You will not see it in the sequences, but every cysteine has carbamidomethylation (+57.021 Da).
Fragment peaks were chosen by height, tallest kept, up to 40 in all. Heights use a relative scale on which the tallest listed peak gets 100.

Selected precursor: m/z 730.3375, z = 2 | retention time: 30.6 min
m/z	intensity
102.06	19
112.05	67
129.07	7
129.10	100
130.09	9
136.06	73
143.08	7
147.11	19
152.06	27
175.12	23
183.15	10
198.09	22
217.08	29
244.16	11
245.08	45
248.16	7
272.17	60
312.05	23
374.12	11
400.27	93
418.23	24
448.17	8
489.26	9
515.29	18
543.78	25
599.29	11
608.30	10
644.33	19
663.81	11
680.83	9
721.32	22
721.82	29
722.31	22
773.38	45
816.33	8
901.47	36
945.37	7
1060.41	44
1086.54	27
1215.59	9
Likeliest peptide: DEEGQKEEDKPR, 0.99
Modifications: none | Molecular formula: C58H94N18O26 | Monoisotopic mass: 1458.6587 Da | Share of listed intensity explained: 57% | Bond coverage: 9 of 11 | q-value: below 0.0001 | Measured neutral mass: 1458.660 Da | Order taken from the database: D1-E2, G4-Q5
Interpreted peaks:
  102.06 imm(E)
  175.12 y1
  217.08 a2
  245.08 b2
  272.17 y2
  374.12 b3
  400.27 y3
  515.29 y4
  543.78 y9^2+
  599.29 y10-H2O^2+
  608.30 y10^2+
  644.33 y5
  663.81 y11-H2O^2+
  721.32 prec-H2O^2+
  721.82 prec-NH3^2+
  773.38 y6
  816.33 b7
  901.47 y7
  945.37 b8
  1060.41 b9
  1086.54 y9
  1215.59 y10

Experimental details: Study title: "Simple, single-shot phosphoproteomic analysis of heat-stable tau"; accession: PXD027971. The study covers Macaca mulatta and Rattus norvegicus. The sample: material: dorsolateral prefrontal cortex; time: 19.5 years of age; age group: aged, low tau phosphorylation; extract: heat-stable fraction, TiO2 phosphopeptide enrichment. Proteins were proteolysed with trypsin. Instrument for these spectra: Q Exactive.